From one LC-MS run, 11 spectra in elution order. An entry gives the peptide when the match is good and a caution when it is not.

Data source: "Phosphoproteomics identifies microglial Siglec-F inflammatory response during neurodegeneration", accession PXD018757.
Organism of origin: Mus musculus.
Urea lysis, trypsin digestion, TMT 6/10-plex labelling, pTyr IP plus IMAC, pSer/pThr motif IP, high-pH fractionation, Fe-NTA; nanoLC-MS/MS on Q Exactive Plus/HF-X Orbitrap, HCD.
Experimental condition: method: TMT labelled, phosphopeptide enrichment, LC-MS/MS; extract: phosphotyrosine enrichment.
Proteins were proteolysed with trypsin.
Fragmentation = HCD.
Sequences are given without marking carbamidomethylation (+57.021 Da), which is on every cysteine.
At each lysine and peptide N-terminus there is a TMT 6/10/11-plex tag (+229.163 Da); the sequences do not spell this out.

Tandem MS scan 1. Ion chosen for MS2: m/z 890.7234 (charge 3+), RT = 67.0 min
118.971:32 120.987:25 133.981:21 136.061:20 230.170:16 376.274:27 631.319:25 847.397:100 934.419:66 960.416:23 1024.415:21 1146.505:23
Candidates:
- AGGSETDSPDQGESVY(ph)EEM(ox)K (prob. 90%)
Peak assignments:
230.17: tag ion
376.27: y1
631.32: b5
847.40: b7
934.42: b8
960.42: y5-CH4SO
1024.42: y5
1146.51: b10

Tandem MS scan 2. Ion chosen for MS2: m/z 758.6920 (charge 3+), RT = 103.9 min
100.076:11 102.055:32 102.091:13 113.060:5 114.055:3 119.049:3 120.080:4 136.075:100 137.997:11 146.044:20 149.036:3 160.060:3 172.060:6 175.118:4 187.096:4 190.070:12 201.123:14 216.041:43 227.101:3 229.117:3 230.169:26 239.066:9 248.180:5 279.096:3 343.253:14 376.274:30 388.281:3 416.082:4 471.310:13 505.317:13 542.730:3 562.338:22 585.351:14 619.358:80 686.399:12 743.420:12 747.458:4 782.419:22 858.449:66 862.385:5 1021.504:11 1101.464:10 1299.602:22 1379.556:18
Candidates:
- IQNTGDYYDLY(ph)GGEK (prob. 50%)
- IQNTGDYY(ph)DLYGGEK (prob. 35%)
- IQNTGDY(ph)YDLYGGEK (prob. 10%)
The peaks do not settle the modification site.
Peak assignments (top candidate):
102.06: imm. E
136.08: imm. Y
201.12: internal DL-CO
216.04: imm. Y(ph)
229.12: internal DL
230.17: tag ion
279.10: internal DY
343.25: b1
376.27: y1
471.31: b2
505.32: y2
562.34: y3
585.35: b3
619.36: y4
686.40: b4
743.42: b5
858.45: b6
862.39: y5
1021.50: b7
1299.60: b9

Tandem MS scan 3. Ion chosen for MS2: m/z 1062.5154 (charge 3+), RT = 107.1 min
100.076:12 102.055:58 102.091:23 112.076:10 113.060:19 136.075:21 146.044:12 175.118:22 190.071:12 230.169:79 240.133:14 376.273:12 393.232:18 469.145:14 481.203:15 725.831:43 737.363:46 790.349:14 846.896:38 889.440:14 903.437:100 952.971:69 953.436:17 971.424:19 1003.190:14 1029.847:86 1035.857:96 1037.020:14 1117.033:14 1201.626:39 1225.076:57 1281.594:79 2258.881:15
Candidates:
- YAASDSEPERDELLVPAAAGPY(ph)ATVQR (prob. 90%)
Peak assignments:
102.06: imm. E
136.08: imm. Y
175.12: y1
230.17: tag ion
240.13: internal PAA
393.23: b1
469.15: internal AGPY(ph)
725.83: b11(2+)
737.36: b5
790.35: b12(2+)
846.90: b13(2+)
903.44: b14(2+)
952.97: b15(2+)
953.44: b7
971.42: y8
1029.85: parent-H3PO4(3+)
1037.02: b17(2+)
1225.08: y22(2+)
1281.59: y12

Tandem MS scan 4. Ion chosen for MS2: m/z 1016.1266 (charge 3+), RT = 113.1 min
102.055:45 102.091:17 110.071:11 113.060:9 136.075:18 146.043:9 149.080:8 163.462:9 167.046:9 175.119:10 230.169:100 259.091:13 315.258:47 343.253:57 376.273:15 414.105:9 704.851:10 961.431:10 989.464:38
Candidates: no reliable match

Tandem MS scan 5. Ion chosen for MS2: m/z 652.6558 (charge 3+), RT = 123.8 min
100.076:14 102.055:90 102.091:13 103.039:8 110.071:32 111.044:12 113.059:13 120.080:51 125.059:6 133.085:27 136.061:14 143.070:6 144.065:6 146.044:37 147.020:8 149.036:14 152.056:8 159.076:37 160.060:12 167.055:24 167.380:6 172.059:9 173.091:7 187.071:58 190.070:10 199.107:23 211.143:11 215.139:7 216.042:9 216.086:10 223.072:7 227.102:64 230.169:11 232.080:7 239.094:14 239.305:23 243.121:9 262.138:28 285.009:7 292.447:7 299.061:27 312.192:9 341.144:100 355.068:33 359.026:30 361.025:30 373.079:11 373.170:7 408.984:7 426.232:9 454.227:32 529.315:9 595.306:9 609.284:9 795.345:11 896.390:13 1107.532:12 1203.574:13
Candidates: unknown

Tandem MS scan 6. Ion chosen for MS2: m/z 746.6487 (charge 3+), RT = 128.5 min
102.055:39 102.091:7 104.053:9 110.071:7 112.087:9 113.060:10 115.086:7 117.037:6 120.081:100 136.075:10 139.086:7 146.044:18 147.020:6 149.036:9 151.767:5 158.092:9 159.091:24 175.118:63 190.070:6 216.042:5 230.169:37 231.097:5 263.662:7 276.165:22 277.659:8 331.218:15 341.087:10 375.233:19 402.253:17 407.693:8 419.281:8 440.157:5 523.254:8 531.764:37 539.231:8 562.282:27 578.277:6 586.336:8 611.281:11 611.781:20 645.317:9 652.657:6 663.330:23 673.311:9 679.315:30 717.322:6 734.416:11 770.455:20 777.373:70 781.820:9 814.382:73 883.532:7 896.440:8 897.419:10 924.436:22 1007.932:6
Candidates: unknown

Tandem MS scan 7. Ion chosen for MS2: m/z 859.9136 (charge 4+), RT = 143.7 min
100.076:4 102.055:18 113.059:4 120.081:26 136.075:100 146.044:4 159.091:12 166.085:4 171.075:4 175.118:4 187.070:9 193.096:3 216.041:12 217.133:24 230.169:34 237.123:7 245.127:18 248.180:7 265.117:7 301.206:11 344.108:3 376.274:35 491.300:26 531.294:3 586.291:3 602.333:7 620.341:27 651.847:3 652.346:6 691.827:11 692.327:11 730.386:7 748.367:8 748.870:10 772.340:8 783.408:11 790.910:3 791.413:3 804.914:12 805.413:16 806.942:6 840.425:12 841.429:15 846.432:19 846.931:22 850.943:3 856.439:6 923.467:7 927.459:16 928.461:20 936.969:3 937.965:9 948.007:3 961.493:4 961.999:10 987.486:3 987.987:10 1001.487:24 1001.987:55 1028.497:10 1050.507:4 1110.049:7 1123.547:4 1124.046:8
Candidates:
- AIY(ph)DIERPDLITYEPFYTSGYEDK (prob. 90%)
Peak assignments:
102.06: imm. E
120.08: imm. F
136.08: imm. Y
216.04: imm. Y(ph)
217.13: internal PF-CO
230.17: tag ion
237.12: internal TY-CO
245.13: internal PF
265.12: internal TY
301.21: b1
376.27: y1
491.30: y2
602.33: y3-H2O
620.34: y3
691.83: b9(2+)
692.33: b9(2+) isotope
748.37: b10(2+)
748.87: b10(2+) isotope
772.34: b4
783.41: y4
804.91: b11(2+)
805.41: b11(2+) isotope
840.43: y5
846.43: b12-H2O(2+)
846.93: b12-NH3(2+)
927.46: y6
928.46: b13-NH3(2+)
936.97: b13(2+)
1001.49: b14(2+)
1001.99: b14(2+) isotope
1028.50: y7
1123.55: b16(2+)
1124.05: b16(2+) isotope

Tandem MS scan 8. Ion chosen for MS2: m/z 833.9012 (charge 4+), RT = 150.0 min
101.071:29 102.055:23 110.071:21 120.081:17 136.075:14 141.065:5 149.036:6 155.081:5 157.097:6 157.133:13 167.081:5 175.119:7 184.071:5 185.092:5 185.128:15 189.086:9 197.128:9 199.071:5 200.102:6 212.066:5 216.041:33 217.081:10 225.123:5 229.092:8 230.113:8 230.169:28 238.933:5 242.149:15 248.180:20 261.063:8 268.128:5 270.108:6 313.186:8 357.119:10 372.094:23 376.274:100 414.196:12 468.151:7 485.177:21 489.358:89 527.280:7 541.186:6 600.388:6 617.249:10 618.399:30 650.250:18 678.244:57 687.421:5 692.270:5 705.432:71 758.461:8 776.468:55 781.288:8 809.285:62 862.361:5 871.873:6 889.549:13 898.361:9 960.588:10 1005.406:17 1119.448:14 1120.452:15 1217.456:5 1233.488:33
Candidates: none found

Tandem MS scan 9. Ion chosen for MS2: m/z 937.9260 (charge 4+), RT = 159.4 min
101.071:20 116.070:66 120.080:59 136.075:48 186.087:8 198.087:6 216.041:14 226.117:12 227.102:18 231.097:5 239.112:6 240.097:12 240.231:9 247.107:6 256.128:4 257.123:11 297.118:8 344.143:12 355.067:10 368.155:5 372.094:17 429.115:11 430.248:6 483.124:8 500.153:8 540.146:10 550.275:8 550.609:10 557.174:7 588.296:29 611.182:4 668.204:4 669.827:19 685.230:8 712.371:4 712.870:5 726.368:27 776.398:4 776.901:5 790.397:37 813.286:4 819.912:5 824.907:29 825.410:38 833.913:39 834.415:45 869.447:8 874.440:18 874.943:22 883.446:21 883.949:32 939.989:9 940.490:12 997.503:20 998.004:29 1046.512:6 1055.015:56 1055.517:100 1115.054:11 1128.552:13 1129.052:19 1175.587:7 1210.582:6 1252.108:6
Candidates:
- AEERPTFDYLQSVLDDFYTATEGQY(ph)QQQP (prob. 50%)
- AEERPTFDYLQSVLDDFY(ph)TATEGQYQQQP (prob. 40%)
The peaks do not settle the modification site.
Peak assignments (top candidate):
101.07: imm. Q
116.07: y1
120.08: imm. F
136.08: imm. Y
186.09: internal GQ
216.04: imm. Y(ph)
226.12: y2-H2O
227.10: y2-NH3
231.10: internal TE
257.12: internal QQ
344.14: internal LDD
372.09: internal QY(ph)
429.12: internal GQY(ph)
430.25: b2
500.15: internal QY(ph)Q
557.17: internal GQY(ph)Q
588.30: b8(2+)
669.83: b9(2+)
726.37: b10(2+)
790.40: b11(2+)
824.91: b12-H2O(2+)
825.41: b12-H2O(2+) isotope
833.91: b12(2+)
834.42: b12(2+) isotope
874.44: b13-H2O(2+)
874.94: b13-NH3(2+)
883.45: b13(2+)
883.95: b13(2+) isotope
939.99: b14(2+)
940.49: b14(2+) isotope
997.50: b15(2+)
998.00: b15(2+) isotope
1046.51: b16-NH3(2+)
1055.02: b16(2+)
1055.52: b16(2+) isotope
1128.55: b17(2+)
1129.05: b17(2+) isotope
1175.59: b8

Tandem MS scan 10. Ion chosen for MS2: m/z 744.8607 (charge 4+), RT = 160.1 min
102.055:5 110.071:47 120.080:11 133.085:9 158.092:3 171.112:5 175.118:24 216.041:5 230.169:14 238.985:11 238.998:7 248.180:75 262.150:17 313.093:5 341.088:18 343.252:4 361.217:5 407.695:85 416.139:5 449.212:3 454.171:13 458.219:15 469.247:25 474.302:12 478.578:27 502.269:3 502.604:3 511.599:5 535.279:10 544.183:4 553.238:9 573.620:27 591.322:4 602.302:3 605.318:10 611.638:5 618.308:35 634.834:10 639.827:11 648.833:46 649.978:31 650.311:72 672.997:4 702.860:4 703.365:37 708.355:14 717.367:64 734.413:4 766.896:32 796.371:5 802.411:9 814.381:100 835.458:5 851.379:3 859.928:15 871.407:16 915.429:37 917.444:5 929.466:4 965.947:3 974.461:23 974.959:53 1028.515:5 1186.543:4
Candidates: no confident match

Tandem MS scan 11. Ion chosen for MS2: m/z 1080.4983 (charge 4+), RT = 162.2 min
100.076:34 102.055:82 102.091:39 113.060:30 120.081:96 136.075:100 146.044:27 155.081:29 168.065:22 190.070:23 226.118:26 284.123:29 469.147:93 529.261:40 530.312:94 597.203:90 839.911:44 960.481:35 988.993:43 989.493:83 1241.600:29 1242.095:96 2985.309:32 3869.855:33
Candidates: no peptide assigned